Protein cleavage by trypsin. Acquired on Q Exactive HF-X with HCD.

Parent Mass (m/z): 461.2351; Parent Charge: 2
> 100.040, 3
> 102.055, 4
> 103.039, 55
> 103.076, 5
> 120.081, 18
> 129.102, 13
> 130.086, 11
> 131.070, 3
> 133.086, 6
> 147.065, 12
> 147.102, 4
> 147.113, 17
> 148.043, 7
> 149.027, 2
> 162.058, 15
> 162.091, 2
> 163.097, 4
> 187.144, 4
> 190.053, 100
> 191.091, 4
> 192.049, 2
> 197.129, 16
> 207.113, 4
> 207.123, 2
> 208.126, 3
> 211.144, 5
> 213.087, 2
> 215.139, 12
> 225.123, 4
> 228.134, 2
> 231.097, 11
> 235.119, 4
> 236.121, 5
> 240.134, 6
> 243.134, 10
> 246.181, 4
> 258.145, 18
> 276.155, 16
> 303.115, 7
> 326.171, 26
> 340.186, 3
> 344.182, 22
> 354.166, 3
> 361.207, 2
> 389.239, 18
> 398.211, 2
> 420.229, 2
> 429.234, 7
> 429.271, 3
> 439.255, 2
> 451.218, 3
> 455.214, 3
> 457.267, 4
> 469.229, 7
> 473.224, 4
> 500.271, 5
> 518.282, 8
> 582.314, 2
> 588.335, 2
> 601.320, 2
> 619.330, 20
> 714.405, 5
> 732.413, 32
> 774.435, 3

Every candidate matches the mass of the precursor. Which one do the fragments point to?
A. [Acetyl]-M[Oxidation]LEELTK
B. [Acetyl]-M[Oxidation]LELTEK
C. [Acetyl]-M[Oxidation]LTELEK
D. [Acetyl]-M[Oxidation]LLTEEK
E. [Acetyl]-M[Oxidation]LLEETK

C
For the b and y ions, the match counts are 4 for A, 5 for B, 7 for C, 5 for D and 4 for E.

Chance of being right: 99%
Fragment assignments: imm(E) 102.055, y1-18 129.102, y1-17 130.086, y1 147.113, a1 162.058, LT-28 internal 187.144, b1 190.053, LT-18 internal 197.129, TE-18 internal 213.087, LT internal 215.139, EL-18 internal 225.123, TE internal 231.097, EL internal 243.134, y2-18 258.145, y2 276.155, LTE-18 internal 326.171, b3-64 340.186, LTE internal 344.182, y3 389.239, p-64(2+) 429.234, LTEL internal 457.267, b4-64 469.229, TELE internal 473.224, y4-18 500.271, y4 518.282, b5-64 582.314, y5-18 601.320, y5 619.330, y6-18 714.405, y6 732.413